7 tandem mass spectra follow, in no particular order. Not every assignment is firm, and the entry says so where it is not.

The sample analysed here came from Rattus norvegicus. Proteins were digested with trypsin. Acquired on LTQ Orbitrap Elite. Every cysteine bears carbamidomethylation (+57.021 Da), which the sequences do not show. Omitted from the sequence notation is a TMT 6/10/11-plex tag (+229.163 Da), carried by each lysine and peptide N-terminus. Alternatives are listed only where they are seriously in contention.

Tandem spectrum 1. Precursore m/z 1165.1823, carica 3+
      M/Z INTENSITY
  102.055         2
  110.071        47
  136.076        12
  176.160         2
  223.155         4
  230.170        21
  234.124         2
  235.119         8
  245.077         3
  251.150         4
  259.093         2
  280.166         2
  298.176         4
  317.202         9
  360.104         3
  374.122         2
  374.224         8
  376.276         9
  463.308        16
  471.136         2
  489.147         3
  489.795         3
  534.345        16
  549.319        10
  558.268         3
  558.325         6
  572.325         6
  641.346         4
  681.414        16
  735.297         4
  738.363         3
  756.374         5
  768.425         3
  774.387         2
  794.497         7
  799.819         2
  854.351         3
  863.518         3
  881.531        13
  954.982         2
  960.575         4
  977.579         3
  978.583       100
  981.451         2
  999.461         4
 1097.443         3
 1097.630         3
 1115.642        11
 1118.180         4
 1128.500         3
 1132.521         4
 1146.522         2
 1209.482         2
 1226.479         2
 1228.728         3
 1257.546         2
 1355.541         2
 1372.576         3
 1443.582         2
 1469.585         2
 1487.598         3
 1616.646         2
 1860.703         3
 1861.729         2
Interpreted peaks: y1 376.276 | y2 463.308 | y3 534.345 | y4 681.414 | y5 794.497 | y6 881.531 | y7 978.583 | y7++ 489.795 | y8 1115.642 | y8++ 558.325 | y9 1228.728 | y12++ 768.425 | y15++ 954.982 | b1 317.202 | b2 374.224 | b4 572.325 | b6 854.351 | b8 1097.443 | b9 1226.479 | y2-H2O++ 223.155 | y6-H2O 863.518 | y7-H2O 960.575 | y8-H2O 1097.630 | y8-H2O++ 549.319 | b5-H3PO4 641.346 | b6-H3PO4 756.374 | b8-H3PO4 999.461 | b9-H3PO4 1128.500 | b10-H3PO4 1257.546 | b11-H3PO4 1372.576 | b12-H3PO4 1487.598 | b13-H3PO4 1616.646 | b15-H3PO4 1860.703 | b20-H3PO4++ 1209.482 | precursor-H3PO4+++ 1132.521 | internal HP 235.119 | internal ED 245.077 | internal LH 251.150 | internal EE 259.093 | internal PSL-H2O 280.166 | internal PSL 298.176 | internal EDD 360.104 | internal EED 374.122 | internal EEDD 489.147 | imm. E 102.055 | imm. H 110.071 | imm. Y 136.076 | intact tag 230.170
Peptide: SGPTS[+79.9663]DNEEEDDEEDGSYLHPSLFASK - 98%
Calculated mass: 3492.5136 Da; Bonds covered: 17 of 26

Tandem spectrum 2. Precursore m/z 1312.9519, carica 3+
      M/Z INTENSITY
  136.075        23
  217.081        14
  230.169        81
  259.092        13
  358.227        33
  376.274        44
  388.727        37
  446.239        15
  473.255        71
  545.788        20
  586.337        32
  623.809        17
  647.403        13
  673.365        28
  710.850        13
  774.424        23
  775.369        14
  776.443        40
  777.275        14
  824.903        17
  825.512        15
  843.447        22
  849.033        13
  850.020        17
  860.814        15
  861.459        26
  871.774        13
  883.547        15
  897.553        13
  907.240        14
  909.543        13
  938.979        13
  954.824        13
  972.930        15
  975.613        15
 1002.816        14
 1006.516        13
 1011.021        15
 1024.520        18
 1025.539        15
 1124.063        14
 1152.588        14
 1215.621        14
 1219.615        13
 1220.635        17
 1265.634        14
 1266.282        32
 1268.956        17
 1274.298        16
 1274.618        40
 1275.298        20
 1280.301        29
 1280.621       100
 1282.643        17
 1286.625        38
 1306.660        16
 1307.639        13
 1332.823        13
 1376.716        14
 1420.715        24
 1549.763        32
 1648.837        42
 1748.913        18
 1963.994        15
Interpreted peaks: y1 376.274 | y3 647.403 | y4 776.443 | y4++ 388.727 | y5++ 446.239 | y7++ 545.788 | y8 1219.615 | y9 1306.660 | y10++ 710.850 | y11++ 775.369 | y12++ 824.903 | y17++ 1124.063 | b1 358.227 | b2 473.255 | b3 586.337 | b4 673.365 | b5 774.424 | b6 861.459 | b7 1024.520 | b8 1152.588 | b6-H2O 843.447 | b7-H2O 1006.516 | b10-H2O 1376.716 | precursor-H3PO4+++ 1280.301 | internal SE 217.081 | internal EE 259.092 | imm. Y 136.075 | intact tag 230.169
Peptide: QDLSTSYQELS[+79.9663]EELEQVVENSEQADERDK - 98%
Calculated mass: 3935.8203 Da; Bonds covered: 19 of 28

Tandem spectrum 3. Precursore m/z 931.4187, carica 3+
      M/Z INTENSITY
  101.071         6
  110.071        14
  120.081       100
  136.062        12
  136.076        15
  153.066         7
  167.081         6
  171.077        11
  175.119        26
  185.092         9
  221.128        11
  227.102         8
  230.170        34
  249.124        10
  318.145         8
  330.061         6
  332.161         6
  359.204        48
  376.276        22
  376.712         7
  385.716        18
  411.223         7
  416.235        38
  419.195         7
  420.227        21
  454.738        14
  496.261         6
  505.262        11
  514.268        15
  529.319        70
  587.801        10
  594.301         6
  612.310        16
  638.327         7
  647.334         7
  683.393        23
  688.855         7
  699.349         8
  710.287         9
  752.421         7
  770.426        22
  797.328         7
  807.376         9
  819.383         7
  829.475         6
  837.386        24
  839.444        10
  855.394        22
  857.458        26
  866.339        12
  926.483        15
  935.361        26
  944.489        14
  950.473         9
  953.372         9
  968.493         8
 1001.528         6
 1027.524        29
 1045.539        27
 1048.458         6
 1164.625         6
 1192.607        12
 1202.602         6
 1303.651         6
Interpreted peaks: y1 175.119 | y3 359.204 | y6 710.287 | b2 416.235 | b3 529.319 | b5 683.393 | b6 770.426 | b7 857.458 | b8 944.489 | b9 1045.539 | b10 1192.607 | y6-H3PO4 612.310 | y7-H3PO4 699.349 | y8-H3PO4 866.339 | y9-H3PO4 953.372 | b6-H2O 752.421 | b7-H2O 839.444 | b8-H2O 926.483 | b9-H2O 1027.524 | internal SP-H2O 167.081 | internal SP 185.092 | internal TF-CO 221.128 | internal TF 249.124 | imm. F 120.081 | intact tag 230.170
Peptide: ADLPGSSSTFTTSFISS[+79.9663]SPSS[+79.9663]PSR - 70%; alternatively ADLPGSSSTFTTSFISSS[+79.9663]PSS[+79.9663]PSR - 10%; alternatively ADLPGSSSTFTTSFIS[+79.9663]SSPSS[+79.9663]PSR - 10%; alternatively ADLPGSSSTFTTSFISS[+79.9663]SPS[+79.9663]SPSR - 5%
Positional isomers that this scan does not fully resolve.

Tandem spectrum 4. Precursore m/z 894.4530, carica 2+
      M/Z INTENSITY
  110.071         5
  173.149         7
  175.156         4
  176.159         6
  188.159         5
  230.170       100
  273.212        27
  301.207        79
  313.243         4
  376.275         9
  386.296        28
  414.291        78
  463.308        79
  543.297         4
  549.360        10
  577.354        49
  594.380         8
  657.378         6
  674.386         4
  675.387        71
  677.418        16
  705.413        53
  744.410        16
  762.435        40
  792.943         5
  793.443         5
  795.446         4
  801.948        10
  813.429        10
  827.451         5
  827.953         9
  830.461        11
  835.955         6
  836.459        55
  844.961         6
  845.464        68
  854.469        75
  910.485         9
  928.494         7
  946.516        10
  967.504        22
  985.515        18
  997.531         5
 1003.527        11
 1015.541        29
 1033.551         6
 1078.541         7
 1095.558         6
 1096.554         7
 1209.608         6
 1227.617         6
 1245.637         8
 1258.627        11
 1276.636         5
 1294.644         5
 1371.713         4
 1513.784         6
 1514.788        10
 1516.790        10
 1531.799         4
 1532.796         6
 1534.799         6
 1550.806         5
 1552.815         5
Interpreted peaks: y2 463.308 | y4 675.387 | b1 301.207 | b2 414.291 | b3 577.354 | b4 705.413 | b5 762.435 | b7 946.516 | y4-H2O 657.378 | y8-H3PO4 985.515 | y10-H3PO4 1276.636 | b8-H3PO4 1015.541 | b10-H3PO4 1227.617 | b11-H3PO4++ 792.943 | a1 273.212 | a2 386.296 | a3 549.360 | a4 677.418 | precursor-H3PO4++ 845.464 | intact tag 230.170 | b11-H3PO4++ M+1 793.443
Peptide: AIYQGPSS[+79.9663]PDKS - 98%
Calculated mass: 1786.8908 Da; Bonds covered: 8 of 11

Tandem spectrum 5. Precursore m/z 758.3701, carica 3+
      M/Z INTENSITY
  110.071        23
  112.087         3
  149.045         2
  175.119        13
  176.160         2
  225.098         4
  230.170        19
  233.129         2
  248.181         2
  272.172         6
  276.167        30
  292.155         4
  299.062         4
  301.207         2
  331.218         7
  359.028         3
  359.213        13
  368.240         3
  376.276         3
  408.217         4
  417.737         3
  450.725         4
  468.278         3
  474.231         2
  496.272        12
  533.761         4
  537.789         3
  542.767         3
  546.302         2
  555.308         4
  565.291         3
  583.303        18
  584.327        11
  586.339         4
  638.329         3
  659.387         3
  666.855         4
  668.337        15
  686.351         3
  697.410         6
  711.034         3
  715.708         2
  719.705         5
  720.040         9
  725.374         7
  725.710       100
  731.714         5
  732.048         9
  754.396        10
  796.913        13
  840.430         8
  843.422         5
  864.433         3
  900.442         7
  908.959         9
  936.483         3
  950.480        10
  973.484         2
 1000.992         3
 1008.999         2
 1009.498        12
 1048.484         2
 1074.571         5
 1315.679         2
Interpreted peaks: y1 175.119 | y2 276.167 | b1 359.213 | b2 496.272 | b3 583.303 | b3++ 292.155 | b5 843.422 | b6 900.442 | b6++ 450.725 | b8++ 542.767 | b12++ 754.396 | y4-H3PO4 474.231 | y6-H3PO4 668.337 | y10-H3PO4++ 546.302 | y13-H3PO4++ 666.855 | y15-H3PO4++ 796.913 | y16-H3PO4++ 840.430 | y17-H3PO4++ 908.959 | b3-H2O 565.291 | b8-H2O++ 533.761 | b16-H3PO4++ 950.480 | a1 331.218 | a2 468.278 | a3 555.308 | precursor-H3PO4+++ 725.710 | internal HS 225.098 | imm. H 110.071 | imm. R-NH3 112.087 | intact tag 230.170
Peptide: EHSPYGPSPLGRPPS[+79.9663]ETR - 90%; alternatively EHSPYGPS[+79.9663]PLGRPPSETR - 10%
Positional isomers that this scan does not fully resolve.
Calculated mass: 2272.0841 Da; Bonds covered: 9 of 17

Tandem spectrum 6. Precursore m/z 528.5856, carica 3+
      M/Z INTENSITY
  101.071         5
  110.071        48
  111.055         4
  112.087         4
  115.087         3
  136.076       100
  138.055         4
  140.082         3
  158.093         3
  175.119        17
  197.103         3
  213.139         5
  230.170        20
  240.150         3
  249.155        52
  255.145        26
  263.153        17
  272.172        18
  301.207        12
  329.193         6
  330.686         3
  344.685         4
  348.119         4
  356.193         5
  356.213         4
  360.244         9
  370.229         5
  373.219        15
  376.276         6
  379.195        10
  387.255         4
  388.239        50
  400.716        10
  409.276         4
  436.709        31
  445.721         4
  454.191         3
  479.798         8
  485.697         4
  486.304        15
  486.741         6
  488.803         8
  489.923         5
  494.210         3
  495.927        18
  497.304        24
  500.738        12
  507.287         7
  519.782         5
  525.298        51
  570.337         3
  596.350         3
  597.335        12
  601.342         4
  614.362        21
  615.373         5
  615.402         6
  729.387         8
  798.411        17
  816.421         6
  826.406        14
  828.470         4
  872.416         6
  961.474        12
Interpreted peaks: y1 175.119 | y2 272.172 | y3 373.219 | y4 486.304 | y5 614.362 | y6 729.387 | b1 301.207 | b2 388.239 | b3 525.298 | b3++ 263.153 | b4++ 344.685 | b6++ 485.697 | y1-NH3 158.093 | y2-NH3 255.145 | y3-NH3 356.193 | y5-H2O 596.350 | y5-NH3 597.335 | y7-H3PO4 798.411 | y8-H3PO4 961.474 | b2-H2O 370.229 | b3-H2O 507.287 | b5-H3PO4++ 379.195 | b6-H3PO4 872.416 | b6-H3PO4++ 436.709 | b7-H3PO4++ 500.738 | a2 360.244 | a3 497.304 | precursor-H3PO4+++ 495.927 | imm. Q 101.071 | imm. H 110.071 | imm. R-NH3 112.087 | imm. Y 136.076 | intact tag 230.170
Peptide: ASHYS[+79.9663]DQLTPR - 99%
Calculated mass: 1582.7344 Da; Bonds covered: 10 of 10

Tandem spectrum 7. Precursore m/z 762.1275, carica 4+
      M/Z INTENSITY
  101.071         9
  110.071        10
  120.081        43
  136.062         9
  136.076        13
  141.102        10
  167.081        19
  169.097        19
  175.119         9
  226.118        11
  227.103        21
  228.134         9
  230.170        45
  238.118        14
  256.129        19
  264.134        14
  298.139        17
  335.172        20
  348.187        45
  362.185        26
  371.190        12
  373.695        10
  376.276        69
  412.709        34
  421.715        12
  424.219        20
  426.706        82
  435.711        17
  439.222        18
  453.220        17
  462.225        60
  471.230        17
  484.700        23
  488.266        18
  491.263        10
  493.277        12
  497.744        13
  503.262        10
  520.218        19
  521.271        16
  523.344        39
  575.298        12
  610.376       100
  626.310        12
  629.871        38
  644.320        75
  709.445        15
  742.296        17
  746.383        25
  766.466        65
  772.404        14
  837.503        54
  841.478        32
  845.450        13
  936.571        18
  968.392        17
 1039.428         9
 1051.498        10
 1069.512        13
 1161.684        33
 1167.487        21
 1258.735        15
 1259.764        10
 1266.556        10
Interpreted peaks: y1 376.276 | y2 523.344 | y3 610.376 | y4 709.445 | y5 766.466 | y6 837.503 | y7 936.571 | y9 1161.684 | y10 1258.735 | y10++ 629.871 | b3 488.266 | b4 575.298 | b5 742.296 | b7 968.392 | b8 1039.428 | b10 1167.487 | b11 1266.556 | y15-H3PO4++ 841.478 | b5-H3PO4 644.320 | b10-H3PO4 1069.512 | internal PA-CO 141.102 | internal PA 169.097 | internal PQ 226.118 | internal PE 227.103 | internal QV 228.134 | internal PAS-H2O 238.118 | internal PAS 256.129 | internal PEA 298.139 | internal PPQVA 493.277 | imm. Q 101.071 | imm. F 120.081 | intact tag 230.170
Peptide: NSGSS[+79.9663]PEAAGVPASVS[+79.9663]PPQVAGVSFK - 70%; alternatively NSGSS[+79.9663]PEAAGVPAS[+79.9663]VSPPQVAGVSFK - 30%
Positional isomers that this scan does not fully resolve.